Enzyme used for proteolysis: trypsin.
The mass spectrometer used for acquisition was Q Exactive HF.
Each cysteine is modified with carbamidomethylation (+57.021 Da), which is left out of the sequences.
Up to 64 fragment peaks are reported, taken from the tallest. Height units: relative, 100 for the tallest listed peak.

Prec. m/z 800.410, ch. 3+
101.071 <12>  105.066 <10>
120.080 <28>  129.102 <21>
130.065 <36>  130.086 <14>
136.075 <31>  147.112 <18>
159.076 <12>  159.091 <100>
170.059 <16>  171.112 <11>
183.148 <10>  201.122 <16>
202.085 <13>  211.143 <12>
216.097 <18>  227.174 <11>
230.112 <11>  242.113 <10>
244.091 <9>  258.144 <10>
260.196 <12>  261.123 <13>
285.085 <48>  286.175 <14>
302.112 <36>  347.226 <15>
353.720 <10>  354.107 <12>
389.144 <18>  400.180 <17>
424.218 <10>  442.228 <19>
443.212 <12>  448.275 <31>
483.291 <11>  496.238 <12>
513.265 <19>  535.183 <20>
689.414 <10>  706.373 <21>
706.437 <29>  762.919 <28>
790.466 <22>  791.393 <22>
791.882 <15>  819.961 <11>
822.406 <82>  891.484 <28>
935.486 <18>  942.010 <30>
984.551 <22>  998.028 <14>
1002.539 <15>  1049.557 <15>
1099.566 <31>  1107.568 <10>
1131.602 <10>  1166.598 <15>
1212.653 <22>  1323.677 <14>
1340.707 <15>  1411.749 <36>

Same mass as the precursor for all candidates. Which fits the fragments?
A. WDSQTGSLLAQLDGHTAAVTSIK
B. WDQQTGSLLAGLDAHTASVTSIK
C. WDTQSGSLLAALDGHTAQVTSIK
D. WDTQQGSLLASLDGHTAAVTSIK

(A)
In terms of matched b and y ions, the counts are 18 for A, 6 for B, 12 for C and 11 for D.

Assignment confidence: 99%
Peak identities:
101.071: Imm-Q
129.102: y1-H2O
130.086: y1-NH3
147.112: y1
159.076: TG internal
159.091: Imm-W
171.112: AV internal
201.122: SL internal
216.097: SQ internal
227.174: LL internal
230.112: QT internal
258.144: GSL internal
260.196: y2
302.112: b2
347.226: y3
389.144: b3
448.275: y4
689.414: y7
706.373: y14++
762.919: y15++
790.466: y8
891.484: y18++
942.010: y19++
984.551: y10
1049.557: y21++
1099.566: y11
1212.653: y12
1323.677: y13-NH3
1340.707: y13
1411.749: y14